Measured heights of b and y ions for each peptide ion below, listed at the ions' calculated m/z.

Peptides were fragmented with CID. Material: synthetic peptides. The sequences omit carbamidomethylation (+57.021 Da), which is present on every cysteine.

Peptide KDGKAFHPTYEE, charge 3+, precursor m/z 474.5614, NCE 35
148.060	10	y1
244.129	1	b2
250.645	1	b5²⁺
277.103	2	y2
301.151	1	b3
324.179	1	b6²⁺
388.167	1	y6²⁺
392.709	10	b7²⁺
429.246	1	b4
440.166	2	y3
441.235	1	b8²⁺
461.701	1	y7²⁺
491.759	5	b9²⁺
500.283	2	b5
541.214	1	y4
561.267	1	y9²⁺
573.291	28	b10²⁺
637.812	95	b11²⁺
638.267	100	y5
647.291	5	y11²⁺
647.351	5	b6
775.326	1	y6
784.410	1	b7
993.431	1	y8

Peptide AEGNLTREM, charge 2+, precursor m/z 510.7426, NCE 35
150.058	3	y1
201.087	29	b2
258.108	5	b3
279.101	10	y2
325.171	1	y5²⁺
372.151	14	b4
382.192	2	y6²⁺
410.703	14	y7²⁺
435.202	35	y3
436.217	25	b8²⁺
475.224	10	y8²⁺
485.235	30	b5
536.250	100	y4
586.283	8	b6
649.334	32	y5
742.384	31	b7
763.377	9	y6
820.398	79	y7
871.427	25	b8
949.441	1	y8

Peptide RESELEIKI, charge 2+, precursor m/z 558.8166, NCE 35
260.197	17	y2
286.151	1	b2
308.158	1	b5²⁺
308.207	1	y5²⁺
373.183	24	b3
373.281	24	y3
416.245	1	y7²⁺
429.222	1	b7²⁺
480.766	1	y8²⁺
493.269	4	b8²⁺
502.226	47	b4
502.324	47	y4
615.310	11	b5
615.408	11	y5
744.352	81	b6
744.450	81	y6
831.482	1	y7
857.436	100	b7
960.525	1	y8
985.531	6	b8

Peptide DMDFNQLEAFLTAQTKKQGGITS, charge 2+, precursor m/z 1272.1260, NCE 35
362.102	2	b3
377.203	1	y4
434.225	1	y5
509.170	5	b4
562.283	7	y6
610.336	1	y12²⁺
623.213	5	b5
690.378	29	y7
740.412	1	y14²⁺
751.272	14	b6
818.473	22	y8
840.452	4	y16²⁺
864.356	16	b7
896.994	5	y17²⁺
919.521	33	y9
927.441	3	b16²⁺
991.488	4	b17²⁺
993.398	13	b8
1018.045	10	y19²⁺
1047.579	54	y10
1055.517	28	b18²⁺
1064.435	20	b9
1084.028	18	b19²⁺
1091.579	100	y20²⁺
1112.539	7	b20²⁺
1118.616	55	y11
1149.092	31	y21²⁺
1169.081	10	b21²⁺
1211.504	33	b10
1214.612	94	y22²⁺
1219.605	98	b22²⁺
1219.664	98	y12
1324.588	14	b11
1332.748	56	y13
1425.635	9	b12
1479.817	50	y14
1496.673	6	b13
1550.854	52	y15
1624.731	3	b14
1679.896	37	y16
1725.779	3	b15
1792.980	16	y17
1853.874	2	b16
1921.039	2	y18
1981.969	12	b17

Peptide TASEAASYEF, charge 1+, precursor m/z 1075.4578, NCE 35
389.167	1	b4
458.192	4	y3
460.204	4	b5
531.241	15	b6
545.224	4	y4
616.261	12	y5
618.273	14	b7
687.298	11	y6
781.336	44	b8
816.341	5	y7
903.373	13	y8
910.379	100	b9
974.410	1	y9

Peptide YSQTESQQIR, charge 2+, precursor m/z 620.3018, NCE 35
175.119	3	y1
251.103	5	b2
288.203	16	y2
316.180	1	y5²⁺
379.161	8	b3
416.262	23	y3
431.225	1	y7²⁺
480.209	15	b4
495.254	43	y8²⁺
538.770	16	y9²⁺
544.320	21	y4
609.251	23	b5
631.352	100	y5
696.284	4	b6
760.395	48	y6
824.342	7	b7
861.442	73	y7
952.401	10	b8
989.501	11	y8
1065.485	20	b9
1076.533	4	y9

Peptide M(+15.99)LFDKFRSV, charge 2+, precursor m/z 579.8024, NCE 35
205.118	3	y2
261.127	24	b2
318.695	2	y5²⁺
326.162	2	b5²⁺
361.219	27	y3
376.208	4	y6²⁺
399.696	1	b6²⁺
408.195	34	b3
449.743	54	y7²⁺
477.747	47	b7²⁺
506.285	13	y8²⁺
508.288	69	y4
521.263	24	b8²⁺
523.222	46	b4
636.383	100	y5
651.317	5	b5
751.410	62	y6
798.385	8	b6
898.478	71	y7
954.487	1	b7
1011.562	3	y8

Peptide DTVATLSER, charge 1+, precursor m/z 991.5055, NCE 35
304.162	1	y2
316.150	1	b3
387.187	1	b4
391.194	2	y3
488.235	1	b5
504.278	2	y4
601.319	1	b6
605.325	2	y5
676.362	2	y6
688.351	1	b7
775.431	3	y7
817.394	1	b8
876.479	100	y8

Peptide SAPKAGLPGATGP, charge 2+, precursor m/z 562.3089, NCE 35
159.076	1	b2
173.092	3	y2
256.129	1	b3
274.140	4	y3
313.187	1	b7²⁺
345.177	1	y4
384.224	2	b4
390.224	1	b9²⁺
402.198	1	y5
425.743	2	b10²⁺
455.261	3	b5
476.267	2	b11²⁺
483.274	100	y11²⁺
499.251	45	y6
504.777	9	b12²⁺
512.283	3	b6
612.335	2	y7
625.367	34	b7
669.357	2	y8
722.420	1	b8
740.394	3	y9
779.441	1	b9
850.478	12	b10
868.489	1	y10
951.526	16	b11
965.541	5	y11
1008.547	13	b12
1036.579	1	y12